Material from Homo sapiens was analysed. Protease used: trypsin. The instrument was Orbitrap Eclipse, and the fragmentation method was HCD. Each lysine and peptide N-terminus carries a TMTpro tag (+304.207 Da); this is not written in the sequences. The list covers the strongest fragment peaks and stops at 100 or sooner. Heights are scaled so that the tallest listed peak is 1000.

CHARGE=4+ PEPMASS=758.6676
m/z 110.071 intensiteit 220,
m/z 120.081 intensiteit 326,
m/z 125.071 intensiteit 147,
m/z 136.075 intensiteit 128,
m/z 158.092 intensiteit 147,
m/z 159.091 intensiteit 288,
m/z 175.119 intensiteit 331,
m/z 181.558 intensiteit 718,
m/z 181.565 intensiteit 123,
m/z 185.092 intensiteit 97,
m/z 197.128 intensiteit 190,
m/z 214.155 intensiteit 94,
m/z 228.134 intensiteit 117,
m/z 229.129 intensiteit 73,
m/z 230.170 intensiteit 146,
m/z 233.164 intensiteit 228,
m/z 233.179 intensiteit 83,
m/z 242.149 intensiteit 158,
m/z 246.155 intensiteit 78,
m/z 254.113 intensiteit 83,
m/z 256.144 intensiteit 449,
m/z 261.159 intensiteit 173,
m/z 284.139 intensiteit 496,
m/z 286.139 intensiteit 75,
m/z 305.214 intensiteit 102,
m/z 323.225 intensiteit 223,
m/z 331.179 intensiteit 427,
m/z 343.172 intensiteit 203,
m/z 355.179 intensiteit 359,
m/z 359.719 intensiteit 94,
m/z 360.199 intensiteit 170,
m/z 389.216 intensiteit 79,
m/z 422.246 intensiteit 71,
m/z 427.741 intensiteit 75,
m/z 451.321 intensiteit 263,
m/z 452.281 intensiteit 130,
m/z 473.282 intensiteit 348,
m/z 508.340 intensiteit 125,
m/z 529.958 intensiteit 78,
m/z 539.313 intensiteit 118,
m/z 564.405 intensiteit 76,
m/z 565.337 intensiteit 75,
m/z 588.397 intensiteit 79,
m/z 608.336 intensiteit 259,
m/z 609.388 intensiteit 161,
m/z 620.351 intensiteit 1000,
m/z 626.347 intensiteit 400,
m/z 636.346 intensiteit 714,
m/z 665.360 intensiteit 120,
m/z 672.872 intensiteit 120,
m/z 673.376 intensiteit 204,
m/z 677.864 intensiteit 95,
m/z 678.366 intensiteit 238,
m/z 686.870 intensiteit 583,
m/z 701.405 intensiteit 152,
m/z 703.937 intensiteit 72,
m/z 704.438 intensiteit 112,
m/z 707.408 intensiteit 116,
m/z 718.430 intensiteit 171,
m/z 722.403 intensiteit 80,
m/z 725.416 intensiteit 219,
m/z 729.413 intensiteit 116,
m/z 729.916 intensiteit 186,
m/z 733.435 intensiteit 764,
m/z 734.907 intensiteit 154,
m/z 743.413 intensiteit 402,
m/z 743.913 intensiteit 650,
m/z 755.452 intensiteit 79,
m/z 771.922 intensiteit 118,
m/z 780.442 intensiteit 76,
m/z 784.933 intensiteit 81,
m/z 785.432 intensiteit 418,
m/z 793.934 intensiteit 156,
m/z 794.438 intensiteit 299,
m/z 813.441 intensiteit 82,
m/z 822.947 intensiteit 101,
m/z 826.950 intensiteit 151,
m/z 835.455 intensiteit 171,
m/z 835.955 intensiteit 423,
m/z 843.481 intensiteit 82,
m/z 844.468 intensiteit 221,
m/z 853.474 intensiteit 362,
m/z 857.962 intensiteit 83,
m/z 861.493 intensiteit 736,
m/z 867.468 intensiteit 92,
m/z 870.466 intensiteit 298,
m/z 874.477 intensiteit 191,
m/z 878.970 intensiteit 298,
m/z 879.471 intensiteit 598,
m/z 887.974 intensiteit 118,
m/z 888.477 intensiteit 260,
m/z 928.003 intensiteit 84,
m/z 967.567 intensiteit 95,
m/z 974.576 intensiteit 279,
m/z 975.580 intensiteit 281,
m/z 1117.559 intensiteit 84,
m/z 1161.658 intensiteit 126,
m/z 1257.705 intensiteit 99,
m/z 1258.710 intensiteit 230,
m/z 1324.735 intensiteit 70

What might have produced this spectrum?
#1 AWRPPPFDTLTTSPWLQLFINAR - 99%

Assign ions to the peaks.
175.119 y1 | 246.155 y2 | 360.199 y3 | 473.282 y4 | 620.351 y5 | 733.435 y6 | 861.493 y7 | 974.576 y8 | 1257.705 y10 | 672.872 y11^2 | 718.430 b3 | 359.719 b3^2 | 636.346 b8^2 | 686.870 b9^2 | 743.413 b10^2 | 793.934 b11^2 | 887.974 b13^2 | 158.092 y1-NH3 | 229.129 y2-NH3 | 343.172 y3-NH3 | 701.405 b3-NH3 | 677.864 b9-H2O^2 | 784.933 b11-H2O^2 | 835.455 b12-H2O^2 | 878.970 b13-H2O^2 | 185.092 SP internal | 214.155 LQ-CO internal | 228.134 IN internal | 233.164 LF-CO internal | 242.149 LQ internal | 256.144 PW-CO internal | 261.159 LF internal | 284.139 PW internal | 286.139 TSP internal | 389.216 QLF internal | 785.432 PWLQLF internal | 120.081 imm(F) | 159.091 imm(W) | 305.214 tag ion | 743.913 b10^2+i | 794.438 b11^2+i | 879.471 b13-H2O^2+i | 975.580 y8+i

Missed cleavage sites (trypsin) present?
It has none.